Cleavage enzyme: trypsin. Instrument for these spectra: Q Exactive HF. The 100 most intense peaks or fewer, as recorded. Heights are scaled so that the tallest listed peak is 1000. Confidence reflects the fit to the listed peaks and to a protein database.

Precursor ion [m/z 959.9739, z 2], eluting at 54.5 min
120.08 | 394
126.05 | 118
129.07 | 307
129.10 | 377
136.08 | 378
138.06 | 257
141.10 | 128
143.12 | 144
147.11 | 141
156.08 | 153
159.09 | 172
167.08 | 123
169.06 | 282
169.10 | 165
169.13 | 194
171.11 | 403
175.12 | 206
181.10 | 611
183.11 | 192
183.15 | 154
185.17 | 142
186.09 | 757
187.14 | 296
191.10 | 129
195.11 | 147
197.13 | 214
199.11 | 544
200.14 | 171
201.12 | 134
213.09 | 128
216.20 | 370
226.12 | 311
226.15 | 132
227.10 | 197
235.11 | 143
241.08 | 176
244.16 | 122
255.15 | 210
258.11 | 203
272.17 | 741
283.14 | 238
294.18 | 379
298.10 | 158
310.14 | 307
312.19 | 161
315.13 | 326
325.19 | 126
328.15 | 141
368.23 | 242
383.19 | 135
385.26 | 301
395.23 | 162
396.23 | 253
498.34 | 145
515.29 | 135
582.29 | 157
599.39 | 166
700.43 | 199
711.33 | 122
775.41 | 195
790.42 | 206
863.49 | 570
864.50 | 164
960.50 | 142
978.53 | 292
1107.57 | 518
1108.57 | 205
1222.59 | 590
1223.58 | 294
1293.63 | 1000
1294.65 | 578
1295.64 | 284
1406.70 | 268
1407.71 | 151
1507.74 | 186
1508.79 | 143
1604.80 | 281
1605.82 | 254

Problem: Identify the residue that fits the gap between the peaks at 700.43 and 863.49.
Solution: The gap amounts to 163.06; the matching residue is tyrosine (Y) at residue mass 163.06.

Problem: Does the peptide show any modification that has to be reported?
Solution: No, there is none to report.

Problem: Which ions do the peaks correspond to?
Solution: y1 +R at 175.12, y2 +P at 272.17, y3 +L at 385.26, y4 +L at 498.34, y5 +T at 599.39, y6 +T at 700.43, y7 +Y at 863.49, y8 +D at 978.53, y9 +E at 1107.57, y10 +D at 1222.59, y11 +A at 1293.63, y12 +I at 1406.70, y13 +T at 1507.74, y14 +P at 1604.80, b2 +GQ at 186.09, b3 +E at 315.13, y2-NH3 at 255.15, y3-NH3 at 368.23, b2-NH3 at 169.06, b3-NH3 at 298.10, internal PT-CO at 171.11, internal PT-H2O at 181.10, internal PT at 199.11, internal EP at 227.10, internal QE at 258.11, internal PTI-H2O at 294.18, internal EPT-H2O at 310.14, internal PTI at 312.19, internal EPT at 328.15, immonium Y at 136.08, y7 iso1 at 864.50, y9 iso1 at 1108.57, y10 iso1 at 1223.58, y12 iso1 at 1407.71

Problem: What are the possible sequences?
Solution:
* GQEPTIADEDYTTLLPR (very high)

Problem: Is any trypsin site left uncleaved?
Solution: It has none.